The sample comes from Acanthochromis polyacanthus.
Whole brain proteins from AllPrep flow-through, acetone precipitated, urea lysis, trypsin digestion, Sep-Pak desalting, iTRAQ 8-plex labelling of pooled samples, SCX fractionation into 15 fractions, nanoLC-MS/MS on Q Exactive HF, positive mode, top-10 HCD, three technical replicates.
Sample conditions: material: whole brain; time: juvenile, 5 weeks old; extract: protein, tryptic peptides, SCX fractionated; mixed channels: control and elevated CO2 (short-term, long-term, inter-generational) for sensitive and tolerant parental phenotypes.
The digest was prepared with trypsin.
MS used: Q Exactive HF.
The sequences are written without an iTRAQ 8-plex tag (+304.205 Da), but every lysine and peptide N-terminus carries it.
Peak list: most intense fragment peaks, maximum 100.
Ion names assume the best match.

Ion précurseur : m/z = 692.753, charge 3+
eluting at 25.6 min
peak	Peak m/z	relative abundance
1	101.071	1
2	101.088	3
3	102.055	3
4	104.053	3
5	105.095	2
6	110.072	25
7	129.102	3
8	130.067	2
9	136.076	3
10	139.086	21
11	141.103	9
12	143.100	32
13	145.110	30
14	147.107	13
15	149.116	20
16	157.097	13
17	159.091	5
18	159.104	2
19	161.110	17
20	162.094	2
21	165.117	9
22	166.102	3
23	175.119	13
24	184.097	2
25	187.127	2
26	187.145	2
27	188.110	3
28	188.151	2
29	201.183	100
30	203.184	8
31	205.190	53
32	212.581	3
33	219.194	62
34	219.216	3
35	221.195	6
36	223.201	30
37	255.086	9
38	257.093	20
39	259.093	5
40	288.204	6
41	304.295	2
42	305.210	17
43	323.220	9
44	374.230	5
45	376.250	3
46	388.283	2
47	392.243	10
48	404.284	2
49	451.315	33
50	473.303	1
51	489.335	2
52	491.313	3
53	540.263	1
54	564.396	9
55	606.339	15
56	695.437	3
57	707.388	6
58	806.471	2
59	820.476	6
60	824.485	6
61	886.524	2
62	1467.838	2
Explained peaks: immonium E at 102.06, immonium M at 104.05, intact tag at 305.21, b1 at 392.24, y1 at 451.32, b2-H2O at 473.30, b2 at 491.31, y2 at 564.40, b3 at 606.34, y3 at 695.44, b4 at 707.39, y4-H2O at 806.47, b5 at 820.48, y4 at 824.49
Best match: SVDTLKEMIK
Conf.: 90%
Elemental formula: C71[13C]21H162N21[15N]3O26S
Calculated monoisotopic mass: 2075.2428 Da
Matched intensity: 17%
Cleavages seen: 9 of 9
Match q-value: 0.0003
Measured neutral mass: 2075.237 Da